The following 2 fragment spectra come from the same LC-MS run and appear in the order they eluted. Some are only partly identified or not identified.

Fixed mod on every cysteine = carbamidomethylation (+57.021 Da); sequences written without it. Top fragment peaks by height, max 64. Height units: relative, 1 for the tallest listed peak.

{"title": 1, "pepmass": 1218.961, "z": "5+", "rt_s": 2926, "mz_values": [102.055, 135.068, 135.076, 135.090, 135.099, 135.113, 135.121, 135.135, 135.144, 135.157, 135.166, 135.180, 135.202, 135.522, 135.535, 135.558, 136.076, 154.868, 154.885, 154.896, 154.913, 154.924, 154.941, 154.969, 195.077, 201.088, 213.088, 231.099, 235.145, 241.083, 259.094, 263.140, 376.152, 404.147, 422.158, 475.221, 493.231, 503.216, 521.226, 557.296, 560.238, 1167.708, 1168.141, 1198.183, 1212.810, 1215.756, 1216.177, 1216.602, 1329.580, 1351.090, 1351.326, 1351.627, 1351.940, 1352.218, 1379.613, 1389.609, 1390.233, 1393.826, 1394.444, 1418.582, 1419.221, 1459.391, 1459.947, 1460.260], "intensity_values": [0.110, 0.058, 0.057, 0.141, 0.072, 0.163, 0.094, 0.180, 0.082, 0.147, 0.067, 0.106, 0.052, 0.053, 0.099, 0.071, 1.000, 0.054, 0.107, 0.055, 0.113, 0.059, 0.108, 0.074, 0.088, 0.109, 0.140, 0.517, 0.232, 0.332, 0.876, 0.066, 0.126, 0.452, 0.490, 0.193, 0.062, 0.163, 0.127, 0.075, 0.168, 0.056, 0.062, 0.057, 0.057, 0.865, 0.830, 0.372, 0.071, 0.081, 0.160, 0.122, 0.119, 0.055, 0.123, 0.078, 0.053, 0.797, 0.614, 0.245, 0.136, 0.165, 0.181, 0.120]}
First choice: not identified

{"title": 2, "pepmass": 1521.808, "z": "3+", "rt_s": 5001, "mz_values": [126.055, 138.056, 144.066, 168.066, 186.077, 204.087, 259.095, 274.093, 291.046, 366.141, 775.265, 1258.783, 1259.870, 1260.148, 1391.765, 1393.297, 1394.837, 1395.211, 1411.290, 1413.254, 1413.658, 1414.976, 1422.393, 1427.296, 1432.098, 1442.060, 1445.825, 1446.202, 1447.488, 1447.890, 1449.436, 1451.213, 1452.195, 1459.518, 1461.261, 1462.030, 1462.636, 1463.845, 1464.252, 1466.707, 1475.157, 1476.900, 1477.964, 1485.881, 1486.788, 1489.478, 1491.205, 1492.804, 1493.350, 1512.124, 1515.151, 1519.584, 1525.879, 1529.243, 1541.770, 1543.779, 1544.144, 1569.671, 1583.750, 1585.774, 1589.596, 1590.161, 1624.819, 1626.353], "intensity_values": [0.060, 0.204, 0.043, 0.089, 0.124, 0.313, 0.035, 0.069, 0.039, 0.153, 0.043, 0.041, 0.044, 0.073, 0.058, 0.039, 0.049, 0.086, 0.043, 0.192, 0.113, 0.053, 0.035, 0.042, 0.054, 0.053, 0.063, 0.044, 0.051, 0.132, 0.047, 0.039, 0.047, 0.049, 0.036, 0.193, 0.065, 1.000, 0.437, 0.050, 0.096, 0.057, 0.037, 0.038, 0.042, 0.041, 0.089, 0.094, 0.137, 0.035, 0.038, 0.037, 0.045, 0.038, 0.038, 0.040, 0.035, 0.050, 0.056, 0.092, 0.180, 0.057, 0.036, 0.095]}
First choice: no confident match

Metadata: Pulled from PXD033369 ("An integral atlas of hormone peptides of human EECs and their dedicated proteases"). The analysed material came from Homo sapiens. Conditions of this sample: genotype: wild type. Enzyme field: none; sample not digested. The measurements were made on Orbitrap Exploris 480.